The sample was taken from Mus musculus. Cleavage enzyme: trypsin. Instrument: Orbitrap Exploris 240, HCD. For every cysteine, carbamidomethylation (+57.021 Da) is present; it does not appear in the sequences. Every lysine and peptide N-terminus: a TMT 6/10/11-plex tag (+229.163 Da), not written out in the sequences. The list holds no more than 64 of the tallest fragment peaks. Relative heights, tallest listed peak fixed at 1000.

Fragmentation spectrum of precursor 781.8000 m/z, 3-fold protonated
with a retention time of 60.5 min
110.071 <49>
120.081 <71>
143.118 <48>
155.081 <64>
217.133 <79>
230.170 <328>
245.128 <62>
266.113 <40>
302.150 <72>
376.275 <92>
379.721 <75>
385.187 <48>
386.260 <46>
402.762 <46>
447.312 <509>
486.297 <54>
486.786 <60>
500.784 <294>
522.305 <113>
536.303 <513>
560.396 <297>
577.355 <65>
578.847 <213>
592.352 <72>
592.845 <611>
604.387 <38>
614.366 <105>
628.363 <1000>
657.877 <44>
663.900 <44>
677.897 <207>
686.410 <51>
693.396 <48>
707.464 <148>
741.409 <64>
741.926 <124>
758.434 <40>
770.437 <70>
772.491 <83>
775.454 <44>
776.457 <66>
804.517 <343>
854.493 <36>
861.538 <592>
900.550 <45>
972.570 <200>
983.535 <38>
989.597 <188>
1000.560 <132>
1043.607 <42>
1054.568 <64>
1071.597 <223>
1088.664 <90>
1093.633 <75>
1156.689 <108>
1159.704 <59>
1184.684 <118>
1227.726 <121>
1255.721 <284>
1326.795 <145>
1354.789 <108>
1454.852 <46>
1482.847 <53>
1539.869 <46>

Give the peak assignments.
447.31: y2, 560.40: y3, 707.46: y4, 804.52: y5, 402.76: y5²⁺, 861.54: y6, 989.60: y7, 1088.66: y8, 1159.70: y9, 758.43: b5, 379.72: b5²⁺, 1000.56: b7, 500.78: b7²⁺, 1071.60: b8, 536.30: b8²⁺, 1184.68: b9, 592.85: b9²⁺, 1255.72: b10, 628.36: b10²⁺, 1354.79: b11, 677.90: b11²⁺, 1482.85: b12, 741.93: b12²⁺, 1539.87: b13, 770.44: b13²⁺, 972.57: y7-NH3, 486.79: y7-NH3²⁺, 1326.80: y11-NH3, 663.90: y11-NH3²⁺, 1454.85: y12-H2O, 741.41: b5-NH3, 854.49: b6-NH3, 983.54: b7-NH3, 1054.57: b8-NH3, 1043.61: a8, 1156.69: a9, 1227.73: a10, 155.08: int(GP), 217.13: int(PF-CO), 245.13: int(PF), 302.15: int(GPF), 120.08: immonium F, 230.17: intact tag

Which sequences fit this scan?
GSRVEIEAIAVQGPFIKA
Estimated confidence: 99%
Lower-ranked matches: -

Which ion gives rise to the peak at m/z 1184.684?
m/z 1184.684 is due to b9, that is, the first 9 residues (GSRVEIEAI), charge 1+.

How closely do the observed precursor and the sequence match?
Using the theoretical m/z of 781.7982, one obtains an error of +2.3 ppm.

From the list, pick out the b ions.
b5, b7, b8, b9, b10, b11, b12 and b13.